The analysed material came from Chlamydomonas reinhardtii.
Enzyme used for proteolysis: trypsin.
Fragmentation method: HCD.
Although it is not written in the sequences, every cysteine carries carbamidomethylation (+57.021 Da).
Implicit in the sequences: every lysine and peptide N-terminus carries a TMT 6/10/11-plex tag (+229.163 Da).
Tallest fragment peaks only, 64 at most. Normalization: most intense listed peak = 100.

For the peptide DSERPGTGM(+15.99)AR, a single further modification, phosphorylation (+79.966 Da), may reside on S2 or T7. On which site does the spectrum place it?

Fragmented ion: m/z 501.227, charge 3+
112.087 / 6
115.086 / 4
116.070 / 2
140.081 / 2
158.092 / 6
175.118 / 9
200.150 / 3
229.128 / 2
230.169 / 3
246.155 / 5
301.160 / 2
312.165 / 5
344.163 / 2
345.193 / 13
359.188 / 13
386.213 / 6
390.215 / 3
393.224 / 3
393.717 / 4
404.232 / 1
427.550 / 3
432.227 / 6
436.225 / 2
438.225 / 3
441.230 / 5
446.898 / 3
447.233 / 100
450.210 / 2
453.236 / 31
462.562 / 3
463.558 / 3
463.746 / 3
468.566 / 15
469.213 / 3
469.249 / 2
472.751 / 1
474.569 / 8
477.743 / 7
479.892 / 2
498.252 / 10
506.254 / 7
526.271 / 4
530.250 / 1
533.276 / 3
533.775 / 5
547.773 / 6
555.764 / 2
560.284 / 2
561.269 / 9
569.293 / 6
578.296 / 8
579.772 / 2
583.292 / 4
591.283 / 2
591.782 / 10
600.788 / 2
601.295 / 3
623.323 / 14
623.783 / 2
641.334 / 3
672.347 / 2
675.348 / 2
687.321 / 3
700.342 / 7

The answer is T7, corresponding to DSERPGT(+79.97)GM(+15.99)AR. Judged by b4 2+ at 359.188, b2 at 432.227 and b3 at 561.269, the fit is to T7 and not to S2.

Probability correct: 0.99
Fragment annotation: 112.09 Imm-R-NH3, 158.09 y1-NH3, 175.12 y1, 229.13 y2-NH3, 230.17 cleaved tag, 246.16 y2, 344.16 y7-H3PO4 2+, 345.19 b1, 359.19 b4 2+, 386.21 y4-CH4SO, 404.23 a2, 432.23 b2, 436.23 b6 2+, 450.21 y4, 468.57 p-H3PO4 3+, 477.74 b7-H3PO4 2+, 479.89 p-CH4SO 3+, 506.25 b8-H3PO4 2+, 530.25 y10-H3PO4 2+, 533.28 a3, 561.27 b3, 579.77 b9-H3PO4 2+, 687.32 y7-H3PO4, 700.34 b4-NH3